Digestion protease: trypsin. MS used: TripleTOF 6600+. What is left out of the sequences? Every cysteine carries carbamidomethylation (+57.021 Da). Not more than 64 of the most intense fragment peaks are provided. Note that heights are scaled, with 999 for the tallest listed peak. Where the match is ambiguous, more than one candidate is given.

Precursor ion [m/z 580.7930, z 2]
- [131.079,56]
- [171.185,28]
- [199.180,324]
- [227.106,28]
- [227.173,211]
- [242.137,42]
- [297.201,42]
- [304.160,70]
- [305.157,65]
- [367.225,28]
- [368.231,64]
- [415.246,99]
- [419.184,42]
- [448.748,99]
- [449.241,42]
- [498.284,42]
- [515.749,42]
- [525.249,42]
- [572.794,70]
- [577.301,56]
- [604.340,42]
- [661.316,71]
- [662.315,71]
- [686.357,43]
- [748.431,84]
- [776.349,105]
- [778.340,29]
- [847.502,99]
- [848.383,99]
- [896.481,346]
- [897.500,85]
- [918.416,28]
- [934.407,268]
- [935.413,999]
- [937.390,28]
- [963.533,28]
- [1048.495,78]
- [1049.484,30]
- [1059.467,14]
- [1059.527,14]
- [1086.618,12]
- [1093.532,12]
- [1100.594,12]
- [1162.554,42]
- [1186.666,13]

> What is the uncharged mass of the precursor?
1159.571 Da [(m/z − 1.00728) × 2].

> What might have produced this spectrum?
{"ILSADEIDER": "99%"}

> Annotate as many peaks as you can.
199.18  a2
934.41  y8
227.17  b2
776.35  y6
661.32  y5
304.16  y2
419.18  y3

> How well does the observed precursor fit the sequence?
Calculated m/z 580.7933 implies an error of -0.5 ppm.